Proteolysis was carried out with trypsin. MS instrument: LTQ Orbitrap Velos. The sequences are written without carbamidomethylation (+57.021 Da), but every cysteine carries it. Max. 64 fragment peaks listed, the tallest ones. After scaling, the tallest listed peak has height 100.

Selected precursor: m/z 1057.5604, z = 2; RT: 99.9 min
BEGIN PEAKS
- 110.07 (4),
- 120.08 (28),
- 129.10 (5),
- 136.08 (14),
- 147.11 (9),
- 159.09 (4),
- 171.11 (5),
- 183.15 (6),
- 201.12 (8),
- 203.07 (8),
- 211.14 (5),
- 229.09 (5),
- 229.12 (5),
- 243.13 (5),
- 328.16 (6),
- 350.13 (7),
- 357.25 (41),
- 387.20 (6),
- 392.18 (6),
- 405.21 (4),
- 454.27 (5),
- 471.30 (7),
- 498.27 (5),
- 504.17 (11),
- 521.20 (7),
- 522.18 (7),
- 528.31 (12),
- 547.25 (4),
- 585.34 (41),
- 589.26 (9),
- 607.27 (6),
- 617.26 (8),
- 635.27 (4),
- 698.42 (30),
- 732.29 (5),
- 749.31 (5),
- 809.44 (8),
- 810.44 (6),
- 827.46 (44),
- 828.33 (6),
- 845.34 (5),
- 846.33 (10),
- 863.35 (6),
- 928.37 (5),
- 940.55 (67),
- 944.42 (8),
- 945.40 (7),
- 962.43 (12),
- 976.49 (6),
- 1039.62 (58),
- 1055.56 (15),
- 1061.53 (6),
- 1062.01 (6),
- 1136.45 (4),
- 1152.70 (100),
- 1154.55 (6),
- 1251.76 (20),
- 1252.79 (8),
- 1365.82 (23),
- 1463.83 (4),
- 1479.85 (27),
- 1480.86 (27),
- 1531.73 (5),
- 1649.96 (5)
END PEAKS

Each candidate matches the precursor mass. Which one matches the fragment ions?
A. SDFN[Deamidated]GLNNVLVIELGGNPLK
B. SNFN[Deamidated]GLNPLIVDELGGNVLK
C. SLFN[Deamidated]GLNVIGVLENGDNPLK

Choice A, SDFN[Deamidated]GLNNVLVIELGGNPLK.

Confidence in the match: secure
Ions assigned:
147.11 y1
357.25 y3
471.30 y4
528.31 y5
585.34 y6
698.42 y7
827.46 y8
940.55 y9
1039.62 y10
1152.70 y11
1251.76 y12
1365.82 y13
1479.85 y14
1649.96 y16
203.07 b2
350.13 b3
522.18 b5
635.27 b6
749.31 b7
863.35 b8
962.43 b9
129.10 y1-H2O
454.27 y4-NH3
809.44 y8-H2O
810.44 y8-NH3
504.17 b5-H2O
617.26 b6-H2O
845.34 b8-H2O
846.33 b8-NH3
944.42 b9-H2O
945.40 b9-NH3
607.27 a6
171.11 internal GL
183.15 internal PL-CO
211.14 internal PL
229.09 internal NN
243.13 internal IE
328.16 internal NNV
120.08 imm F
1480.86 y14 isotope